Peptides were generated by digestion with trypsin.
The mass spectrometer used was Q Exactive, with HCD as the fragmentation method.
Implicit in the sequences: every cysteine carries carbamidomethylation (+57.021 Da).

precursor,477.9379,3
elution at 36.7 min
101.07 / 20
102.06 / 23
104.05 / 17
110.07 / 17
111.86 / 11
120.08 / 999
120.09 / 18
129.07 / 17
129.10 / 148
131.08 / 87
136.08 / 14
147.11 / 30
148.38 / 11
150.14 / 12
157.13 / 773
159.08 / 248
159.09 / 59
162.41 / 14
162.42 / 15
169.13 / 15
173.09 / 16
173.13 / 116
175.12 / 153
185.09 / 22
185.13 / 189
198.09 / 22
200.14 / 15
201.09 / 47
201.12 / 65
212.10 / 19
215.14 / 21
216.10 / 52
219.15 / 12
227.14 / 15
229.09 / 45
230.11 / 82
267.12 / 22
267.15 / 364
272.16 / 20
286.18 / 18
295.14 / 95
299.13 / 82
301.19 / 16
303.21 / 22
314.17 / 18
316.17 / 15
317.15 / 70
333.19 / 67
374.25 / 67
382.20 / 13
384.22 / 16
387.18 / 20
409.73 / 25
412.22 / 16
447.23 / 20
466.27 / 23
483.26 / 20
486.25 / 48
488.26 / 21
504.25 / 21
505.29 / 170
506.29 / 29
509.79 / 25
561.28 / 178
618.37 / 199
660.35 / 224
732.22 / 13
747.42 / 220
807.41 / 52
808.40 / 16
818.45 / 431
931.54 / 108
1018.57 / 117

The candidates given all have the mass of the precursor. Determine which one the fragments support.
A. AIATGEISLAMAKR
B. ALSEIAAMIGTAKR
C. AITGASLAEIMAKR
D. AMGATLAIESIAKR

C: AITGASLAEIMAKR. Matching the b and y ions to the spectrum gives 7 for A, 5 for B, 13 for C and 3 for D.

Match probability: 99%
Fragment annotation: 157.13: a2, 818.45: y7, 159.08: TG internal, 747.42: y6, 618.37: y5, 185.13: b2, 505.29: y4, 175.12: y1, 1018.57: y9, 173.13: SL-28 internal, 931.54: y8, 131.08: TG-28 internal, 230.11: TGA internal, 317.15: TGAS internal, 374.25: y3, 201.12: SL internal, 216.10: GAS internal, 201.09: AE internal, 509.79: y9^2, 409.73: y7^2, 466.27: y8^2, 102.06: immonium E, 303.21: y2, 198.09: GAS-18 internal, 215.14: IT internal, 488.26: y4-17, 272.16: ITG internal, 483.26: b6-18, 101.07: GA-28 internal, 212.10: TGA-18 internal, 314.17: LAE internal, 286.18: y2-17, 129.07: GA internal, 104.05: immonium M, 173.09: AE-28 internal, 316.17: IMA internal, 200.14: AK internal